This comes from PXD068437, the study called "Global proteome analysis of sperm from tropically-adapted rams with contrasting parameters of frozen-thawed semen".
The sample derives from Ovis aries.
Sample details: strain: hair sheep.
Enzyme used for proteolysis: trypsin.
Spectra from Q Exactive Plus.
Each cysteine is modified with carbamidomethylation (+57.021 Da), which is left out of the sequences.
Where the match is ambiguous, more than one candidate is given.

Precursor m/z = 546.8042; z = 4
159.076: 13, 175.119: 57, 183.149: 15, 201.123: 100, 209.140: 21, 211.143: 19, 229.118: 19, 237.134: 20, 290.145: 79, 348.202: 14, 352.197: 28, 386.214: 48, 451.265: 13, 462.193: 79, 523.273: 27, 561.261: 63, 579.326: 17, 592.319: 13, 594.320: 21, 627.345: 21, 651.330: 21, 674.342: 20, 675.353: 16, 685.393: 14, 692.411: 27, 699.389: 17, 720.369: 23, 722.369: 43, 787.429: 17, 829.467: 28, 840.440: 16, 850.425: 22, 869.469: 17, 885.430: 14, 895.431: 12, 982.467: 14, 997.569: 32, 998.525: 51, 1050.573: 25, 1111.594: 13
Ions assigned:
- 175.119: y(1)
- 183.149: int PI-CO
- 209.140: int HV-CO
- 211.143: int PI
- 237.134: int HV
- 290.145: y(2)
- 348.202: int PIH
- 352.197: b(3)
- 451.265: b(4)
- 462.193: y(4)
- 561.261: y(5)
- 579.326: b(5)
- 594.320: b(10)(2+)
- 674.342: y(6)
- 699.389: b(12)(2+)
- 787.429: y(7)
- 840.440: b(7)
- 997.569: y(9)
- 1050.573: b(9)
Hits:
* LTHVQFNPIHPIIIVGDDR, probability 0.99
PTMs: none
Calculated monoisotopic mass: 2183.1851 Da
Precursor error: +1.2 ppm
Explained intensity: 51%
Protein match: Dynein axonemal intermediate chain 1 (JEQ12_008890, A0A836AIT5)
Neutral mass: 2183.188 Da
Order taken from the database: L1-H3, F6-N7, P8-I9, P11-I12, G16-D17